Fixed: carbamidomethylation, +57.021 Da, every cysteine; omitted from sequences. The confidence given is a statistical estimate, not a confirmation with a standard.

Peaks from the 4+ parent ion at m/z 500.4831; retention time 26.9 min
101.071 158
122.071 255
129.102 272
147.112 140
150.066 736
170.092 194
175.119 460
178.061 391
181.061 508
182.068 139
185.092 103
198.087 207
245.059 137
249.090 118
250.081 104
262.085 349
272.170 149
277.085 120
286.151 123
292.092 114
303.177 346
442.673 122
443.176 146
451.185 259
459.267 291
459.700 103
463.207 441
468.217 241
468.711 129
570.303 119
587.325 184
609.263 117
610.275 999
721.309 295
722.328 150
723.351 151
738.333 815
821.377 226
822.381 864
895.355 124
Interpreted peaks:
ion	m/z
y1	175.119
y2	303.177
y4	459.267
y5	587.325
b9++	451.185
y2-NH3	286.151
y5-NH3	570.303
b9-NH3++	442.673
immonium Q	101.071
Match: GSDHSSDKSPSTPEQGVQR
P(correct): 90%
Modifications: none | Elemental formula: C79H127N27O34 | Mass error: -0.3 ppm | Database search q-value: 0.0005 | From protein: Protein Aster-B (Gramd1b, Q80TI0) | Protein positions: 45-63 | Stretches of unproven order: G1-S9, P10-E14, G16-V17

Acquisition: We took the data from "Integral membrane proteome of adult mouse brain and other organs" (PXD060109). Sample source (organism): Mus musculus. Conditions of this sample: genotype: wild type; material: intestine; extract: integral membrane fraction (carbonate-extracted); time: adult. Cleaved with trypsin.